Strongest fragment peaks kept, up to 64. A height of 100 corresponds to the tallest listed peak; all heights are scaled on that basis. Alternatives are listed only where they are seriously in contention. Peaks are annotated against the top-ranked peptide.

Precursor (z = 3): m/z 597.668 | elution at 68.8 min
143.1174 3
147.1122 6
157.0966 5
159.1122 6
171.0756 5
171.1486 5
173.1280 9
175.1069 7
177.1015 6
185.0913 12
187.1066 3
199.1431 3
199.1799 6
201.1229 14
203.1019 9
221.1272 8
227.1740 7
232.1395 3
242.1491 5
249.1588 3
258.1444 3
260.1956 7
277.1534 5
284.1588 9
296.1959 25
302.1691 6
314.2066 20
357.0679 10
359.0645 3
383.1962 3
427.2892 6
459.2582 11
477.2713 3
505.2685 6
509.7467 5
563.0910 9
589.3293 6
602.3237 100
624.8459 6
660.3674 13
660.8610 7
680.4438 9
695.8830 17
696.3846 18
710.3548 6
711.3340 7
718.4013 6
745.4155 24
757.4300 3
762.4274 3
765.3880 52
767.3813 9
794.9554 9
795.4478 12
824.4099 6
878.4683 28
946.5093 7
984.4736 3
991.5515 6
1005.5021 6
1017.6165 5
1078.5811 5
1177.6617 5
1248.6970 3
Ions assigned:
147.1122 y1 +K
260.1956 y2 +L
680.4438 y6
1017.6165 y9 +SHL
1177.6617 y10 +C[+57.0215]
589.3293 y10^2+
1248.6970 y11 +A
624.8459 y11^2+
660.3674 y12^2+ +A
695.8830 y13^2+ +A
745.4155 y14^2+ +V
794.9554 y15^2+ +V
203.1019 b2 +TT
302.1691 b3 +V
185.0913 b2-H2O
284.1588 b3-H2O
175.1069 a2
242.1491 internal VAA
696.3846 y13^2+ isotope
Putative peptide: TTVVAAAC[+57.0215]SHLGLHLLK
Chance of being right: 0.99
Bonds covered: 10 of 16; Source protein: Peroxisomal ATPase PEX6 (PEX6, Q13608); Neutral mass: 1789.982 Da; Residues the ladder does not order: S9-L11, G12-L15

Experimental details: Sample species: Homo sapiens. Sample details: strain: NB4; material: cells; medium: RPMI-1640; method: label-free nanoLC-MS/MS, Q Exactive, Top10 HCD. Protease used: trypsin. MS2 fragmentation method: HCD.